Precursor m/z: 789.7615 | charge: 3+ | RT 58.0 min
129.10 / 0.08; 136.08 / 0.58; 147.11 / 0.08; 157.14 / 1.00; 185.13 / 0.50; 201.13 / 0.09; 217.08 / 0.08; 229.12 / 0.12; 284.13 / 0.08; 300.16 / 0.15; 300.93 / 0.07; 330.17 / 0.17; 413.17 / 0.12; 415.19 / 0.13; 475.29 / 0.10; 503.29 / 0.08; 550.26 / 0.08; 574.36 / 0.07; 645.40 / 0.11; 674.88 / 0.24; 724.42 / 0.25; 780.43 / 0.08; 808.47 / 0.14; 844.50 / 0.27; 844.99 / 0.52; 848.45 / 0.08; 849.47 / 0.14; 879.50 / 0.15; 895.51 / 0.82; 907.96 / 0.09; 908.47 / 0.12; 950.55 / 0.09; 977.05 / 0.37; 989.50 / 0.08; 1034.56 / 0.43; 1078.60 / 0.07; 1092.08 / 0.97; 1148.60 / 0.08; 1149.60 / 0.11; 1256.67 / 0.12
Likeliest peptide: ALDDYTLQVTLERPVAYFPR
How sure: very strong
Close rivals: -
Mods: none
Molecular formula: C109H167N27O32
Calculated mass: 2366.2270 Da
Mass error: +15.0 ppm
Matched intensity: 72%
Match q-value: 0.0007
Measured neutral mass: 2366.263 Da
Explained peaks:
849.47 y7
503.29 y8^2+
674.88 y11^2+
724.42 y12^2+
844.99 y14^2+
895.51 y15^2+
977.05 y16^2+
1034.56 y17^2+
1092.08 y18^2+
185.13 b2
300.16 b3
415.19 b4
157.14 a2
201.13 int(VT)
229.12 int(LD)
136.08 immonium Y

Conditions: The sample: material: bacterial cells; medium: meat simulation medium; time: exponential growth phase. Digestion was done with trypsin. Mass spectrometer: Q Exactive HF-X. Fragmentation method: HCD.